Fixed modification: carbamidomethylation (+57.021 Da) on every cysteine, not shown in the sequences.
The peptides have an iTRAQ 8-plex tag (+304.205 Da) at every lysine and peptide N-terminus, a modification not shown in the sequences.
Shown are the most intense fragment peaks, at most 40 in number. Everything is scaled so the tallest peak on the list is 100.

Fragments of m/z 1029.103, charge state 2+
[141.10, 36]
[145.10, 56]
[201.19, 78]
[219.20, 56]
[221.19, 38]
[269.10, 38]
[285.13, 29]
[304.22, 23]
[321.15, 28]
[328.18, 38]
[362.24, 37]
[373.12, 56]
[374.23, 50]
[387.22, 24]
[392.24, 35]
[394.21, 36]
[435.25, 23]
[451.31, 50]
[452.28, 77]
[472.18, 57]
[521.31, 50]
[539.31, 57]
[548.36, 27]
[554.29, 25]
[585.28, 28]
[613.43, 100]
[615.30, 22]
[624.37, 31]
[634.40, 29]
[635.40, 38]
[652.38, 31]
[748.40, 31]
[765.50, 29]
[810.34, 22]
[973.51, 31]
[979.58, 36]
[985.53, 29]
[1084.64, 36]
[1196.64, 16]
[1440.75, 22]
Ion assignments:
451.31  y1
548.36  y2
635.40  y3
452.28  b1
539.31  b2
652.38  b3
765.50  b4
979.58  b6
521.31  b2-18
634.40  b3-18
Top candidate: FSLLVDSQLDSPK
Confidence: firm
Other candidates: none
Monoisotopic mass: 2056.1666 Da
Share of listed intensity explained: 27%
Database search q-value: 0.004
Protein: Contactin-associated protein 1 (Cntnap1, P97846)
Protein's organism: Rattus norvegicus

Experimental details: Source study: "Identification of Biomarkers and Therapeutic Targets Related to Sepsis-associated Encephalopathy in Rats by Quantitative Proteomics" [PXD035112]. Sample from Rattus norvegicus. The study looks for brain proteins altered in sepsis-associated encephalopathy in a rat model. Rats got cecal ligation and puncture (CLP) or sham surgery, whole brains were taken 24 h later, and pooled brain lysates from both groups were compared by isobaric-labelled quantitative proteomics. Protease used: trypsin. Instrument of acquisition: TripleTOF 5600.